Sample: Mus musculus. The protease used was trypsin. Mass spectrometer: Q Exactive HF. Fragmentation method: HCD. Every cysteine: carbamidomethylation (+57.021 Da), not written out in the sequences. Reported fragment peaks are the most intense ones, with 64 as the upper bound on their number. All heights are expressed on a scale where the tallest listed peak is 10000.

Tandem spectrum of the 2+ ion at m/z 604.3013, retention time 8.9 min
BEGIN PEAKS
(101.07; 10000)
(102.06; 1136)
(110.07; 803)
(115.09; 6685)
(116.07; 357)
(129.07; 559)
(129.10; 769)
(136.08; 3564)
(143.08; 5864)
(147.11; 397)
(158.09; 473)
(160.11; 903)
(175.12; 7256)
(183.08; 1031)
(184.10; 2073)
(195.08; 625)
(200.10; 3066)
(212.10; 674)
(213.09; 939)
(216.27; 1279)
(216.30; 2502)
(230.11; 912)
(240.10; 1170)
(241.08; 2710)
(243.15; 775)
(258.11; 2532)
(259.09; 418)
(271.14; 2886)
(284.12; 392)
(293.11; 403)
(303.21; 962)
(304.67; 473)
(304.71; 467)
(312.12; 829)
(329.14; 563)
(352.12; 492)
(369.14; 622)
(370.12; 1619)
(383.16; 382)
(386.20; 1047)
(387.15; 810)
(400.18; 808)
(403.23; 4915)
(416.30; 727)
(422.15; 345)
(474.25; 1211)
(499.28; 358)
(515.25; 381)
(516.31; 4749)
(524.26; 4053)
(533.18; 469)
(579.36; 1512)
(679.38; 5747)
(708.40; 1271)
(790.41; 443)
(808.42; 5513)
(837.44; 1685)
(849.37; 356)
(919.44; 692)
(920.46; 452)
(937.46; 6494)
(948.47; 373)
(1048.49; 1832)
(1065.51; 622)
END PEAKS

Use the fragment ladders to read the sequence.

Precursor (2+) at m/z 604.3013: neutral mass 1206.588 Da.

y ions read from the C-terminal end; the starting point is water plus a proton (19.018):
y1 175.12: +156.10 = R
y ion 403.23: +228.11 = a gap (could be D + L/I, or E + V, or M + P, in either order)
y ion 516.31: +113.08 = L/I
y ion 679.38: +163.07 = Y
y ion 808.42: +129.04 = E
y ion 937.46: +129.04 = E
y ion 1065.51: +128.05 = Q
Gap from the last y ion to MH+: 142.09 = a gap consistent with A + A

The b ladder begins at 1.007 (a proton) and is read from the N-terminus:
b2 143.08: +142.07 = a gap consistent with A + A
b3 271.14: +128.06 = Q
b4 400.18: +129.04 = E

That gives {142.07}QEEYL{228.11}R; these steps do not settle the rest. Leu and Ile weigh the same, so both are written L.

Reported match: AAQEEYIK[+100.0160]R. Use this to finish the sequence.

AA accounts for the 142.07 gap (calc. 142.074).
K[+100.0160] accounts for the 228.11 gap (calc. 228.111).
Calculated mass 1206.588 Da; observed 1206.588 Da.

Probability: 0.99
Peak identities:
- 101.07: imm Q
- 175.12: y1
- 115.09: a2
- 937.46: y6
- 143.08: b2
- 679.38: y4
- 808.42: y5
- 403.23: y2
- 516.31: y3
- 524.26: y7-H2O++
- 136.08: imm Y
- 200.10: AQ internal
- 271.14: b3
- 241.08: EE-H2O internal
- 258.11: QE internal
- 1048.49: y7-NH3
- 240.10: QE-H2O internal
- 102.06: imm E
- 386.20: y2-NH3
- 230.11: QE-CO internal
- 387.15: QEE internal
- 400.18: b4
- 243.15: a3
- 919.44: y6-H2O
- 369.14: QEE-H2O internal
- 1065.51: y7
- 329.14: AQE internal
- 158.09: y1-NH3
- 790.41: y5-H2O
- 259.09: EE internal
- 293.11: EY internal
- 383.16: b4-NH3
- 499.28: y3-NH3
- 422.15: EEY internal